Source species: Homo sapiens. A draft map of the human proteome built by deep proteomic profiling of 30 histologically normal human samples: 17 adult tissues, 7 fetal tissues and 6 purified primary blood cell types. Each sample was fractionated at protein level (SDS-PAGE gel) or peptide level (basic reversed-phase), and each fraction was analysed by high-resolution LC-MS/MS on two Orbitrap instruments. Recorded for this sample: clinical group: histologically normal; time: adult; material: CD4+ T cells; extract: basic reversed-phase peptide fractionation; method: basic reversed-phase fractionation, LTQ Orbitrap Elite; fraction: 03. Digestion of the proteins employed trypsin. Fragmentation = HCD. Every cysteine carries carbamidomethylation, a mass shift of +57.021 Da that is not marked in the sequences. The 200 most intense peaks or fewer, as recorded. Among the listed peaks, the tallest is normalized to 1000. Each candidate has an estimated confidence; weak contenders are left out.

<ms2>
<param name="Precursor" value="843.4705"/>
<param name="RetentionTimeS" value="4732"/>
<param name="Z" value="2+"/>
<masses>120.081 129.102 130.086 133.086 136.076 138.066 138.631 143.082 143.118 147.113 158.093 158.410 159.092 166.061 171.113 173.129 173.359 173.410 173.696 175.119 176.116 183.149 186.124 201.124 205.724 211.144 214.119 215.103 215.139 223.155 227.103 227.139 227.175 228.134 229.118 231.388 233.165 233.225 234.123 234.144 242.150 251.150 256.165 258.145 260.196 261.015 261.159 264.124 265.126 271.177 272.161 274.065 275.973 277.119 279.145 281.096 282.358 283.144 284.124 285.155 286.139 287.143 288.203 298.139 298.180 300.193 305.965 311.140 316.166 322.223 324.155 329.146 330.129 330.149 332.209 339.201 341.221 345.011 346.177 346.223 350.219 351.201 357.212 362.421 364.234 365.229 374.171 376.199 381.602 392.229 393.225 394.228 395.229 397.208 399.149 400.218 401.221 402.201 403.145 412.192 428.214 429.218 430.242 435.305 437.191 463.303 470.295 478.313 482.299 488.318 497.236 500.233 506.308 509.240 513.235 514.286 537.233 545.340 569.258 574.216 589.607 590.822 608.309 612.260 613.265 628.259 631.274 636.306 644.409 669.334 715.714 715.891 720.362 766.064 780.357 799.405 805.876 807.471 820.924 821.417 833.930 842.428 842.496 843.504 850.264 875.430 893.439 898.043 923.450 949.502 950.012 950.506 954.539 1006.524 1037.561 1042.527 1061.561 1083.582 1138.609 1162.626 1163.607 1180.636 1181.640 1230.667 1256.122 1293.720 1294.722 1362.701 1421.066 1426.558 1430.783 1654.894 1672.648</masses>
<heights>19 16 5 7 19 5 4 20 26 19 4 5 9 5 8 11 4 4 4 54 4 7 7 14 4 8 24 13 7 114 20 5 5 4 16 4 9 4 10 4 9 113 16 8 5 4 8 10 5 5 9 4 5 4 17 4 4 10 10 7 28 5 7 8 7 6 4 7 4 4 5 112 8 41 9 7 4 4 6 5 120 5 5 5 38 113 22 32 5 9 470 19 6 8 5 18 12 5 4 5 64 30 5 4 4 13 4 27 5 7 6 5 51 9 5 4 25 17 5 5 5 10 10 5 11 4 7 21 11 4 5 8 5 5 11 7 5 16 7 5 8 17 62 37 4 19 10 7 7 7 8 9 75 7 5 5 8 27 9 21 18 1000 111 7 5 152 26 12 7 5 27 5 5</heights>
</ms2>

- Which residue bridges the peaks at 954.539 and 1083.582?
  gap=129.043; residue=glutamate (E); residue mass=129.043

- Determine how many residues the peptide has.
  14 residues in total.

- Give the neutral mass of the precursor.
  (m/z − 1.00728) × 2 = 1684.926 Da.

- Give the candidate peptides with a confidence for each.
  (carb)-VLHIPEFYVGSILR (confidence 0.99)

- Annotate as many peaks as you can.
  175.119 (y1+) | 288.203 (y2+) | 488.318 (y4+) | 545.340 (y5+) | 644.409 (y6+) | 807.471 (y7+) | 954.539 (y8+) | 1083.582 (y9+) | 1180.636 (y10+) | 590.822 (y10++) | 1293.720 (y11+) | 1430.783 (y12+) | 715.891 (y12++) | 143.082 (b1+) | 256.165 (b2+) | 393.225 (b3+) | 506.308 (b4+) | 1042.527 (b8+) | 158.093 (y1-NH3+) | 271.177 (y2-NH3+) | 1162.626 (y10-H2O+) | 1163.607 (y10-NH3+) | 365.229 (a3+) | 478.313 (a4+) | 173.129 (internal SI-CO) | 183.149 (internal IP-CO) | 201.124 (internal SI) | 211.144 (internal IP) | 223.155 (internal LH-CO) | 227.103 (internal PE) | 227.175 (internal IL) | 251.150 (internal LH) | 258.145 (internal GSI) | 277.119 (internal EF) | 283.144 (internal FY-CO) | 311.140 (internal FY) | 357.212 (internal VGSI) | 364.234 (internal LHI) | 374.171 (internal PEF) | 537.233 (internal PEFY) | 636.306 (internal PEFYV) | 120.081 (immonium F) | 136.076 (immonium Y) | 394.228 (b3+ isotope) | 395.229 (b3+ 2nd isotope) | 1181.640 (y10+ isotope) | 1294.722 (y11+ isotope)